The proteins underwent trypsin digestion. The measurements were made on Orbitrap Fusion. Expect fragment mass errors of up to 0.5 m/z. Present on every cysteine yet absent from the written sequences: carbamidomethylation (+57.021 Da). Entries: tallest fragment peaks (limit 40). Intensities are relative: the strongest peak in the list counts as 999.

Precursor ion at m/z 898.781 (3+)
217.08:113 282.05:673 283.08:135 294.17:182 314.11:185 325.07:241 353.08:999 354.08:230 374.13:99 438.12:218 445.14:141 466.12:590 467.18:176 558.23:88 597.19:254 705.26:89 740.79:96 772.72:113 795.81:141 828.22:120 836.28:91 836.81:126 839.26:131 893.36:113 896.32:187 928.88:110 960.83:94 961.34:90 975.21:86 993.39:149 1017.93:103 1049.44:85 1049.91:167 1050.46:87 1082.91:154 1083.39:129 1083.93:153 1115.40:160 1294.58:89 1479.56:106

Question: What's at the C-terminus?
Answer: It is lysine (K).

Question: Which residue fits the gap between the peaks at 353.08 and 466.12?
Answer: The step is 113.04; leucine or isoleucine (L/I) has residue mass 113.08 and matches it.

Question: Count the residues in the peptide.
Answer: Its length is 25 residues.

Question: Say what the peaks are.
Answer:
294.17 → y(2)
558.23 → y(4)
705.26 → y(5)
772.72 → y(14)^2
836.81 → y(15)^2
993.39 → y(18)^2
1049.91 → y(19)^2
1115.40 → y(20)^2
282.05 → b(3)
353.08 → b(4)
466.12 → b(5)
597.19 → b(6)
839.26 → b(8)
325.07 → a(4)
893.36 → b(9)-NH3 or y(16)^2
928.88 → y(17)^2 or b(19)-H2O^2
354.08 → b(4) M+1
467.18 → b(5) M+1

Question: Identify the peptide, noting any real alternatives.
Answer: (pyro)-QVAAIMLEALQGEGGIRPGDM(ox)TYFK
Confidence: 99%